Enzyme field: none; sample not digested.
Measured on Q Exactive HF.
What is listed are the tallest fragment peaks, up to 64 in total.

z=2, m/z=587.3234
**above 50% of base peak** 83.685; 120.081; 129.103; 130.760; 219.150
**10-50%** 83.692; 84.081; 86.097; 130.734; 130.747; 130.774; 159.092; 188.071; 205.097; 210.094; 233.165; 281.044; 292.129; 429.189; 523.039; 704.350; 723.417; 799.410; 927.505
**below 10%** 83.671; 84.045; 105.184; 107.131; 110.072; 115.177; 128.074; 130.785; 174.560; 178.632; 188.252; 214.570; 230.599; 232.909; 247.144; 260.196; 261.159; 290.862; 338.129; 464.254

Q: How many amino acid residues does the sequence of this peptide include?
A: 9 residues long.

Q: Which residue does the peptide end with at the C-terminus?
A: W, that is, tryptophan.

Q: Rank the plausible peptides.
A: FVKKLEHSW
Conf.: 0.99
Close rivals: nothing close

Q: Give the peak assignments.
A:
  205.097 y1 +W
  292.129 y2 +S
  429.189 y3 +H
  799.410 y6 +KLE
  927.505 y7 +K
  464.254 y7++
  247.144 b2 +FV
  219.150 a2
  84.045 immonium E-H2O
  84.081 immonium K-NH3
  86.097 immonium L/I
  110.072 immonium H
  120.081 immonium F
  159.092 immonium W

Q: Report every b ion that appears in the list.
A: b2.

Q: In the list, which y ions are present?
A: y1, y2, y3, y6 and y7.

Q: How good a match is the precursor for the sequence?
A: With a calculated m/z of 587.3244, the error comes to -1.7 ppm.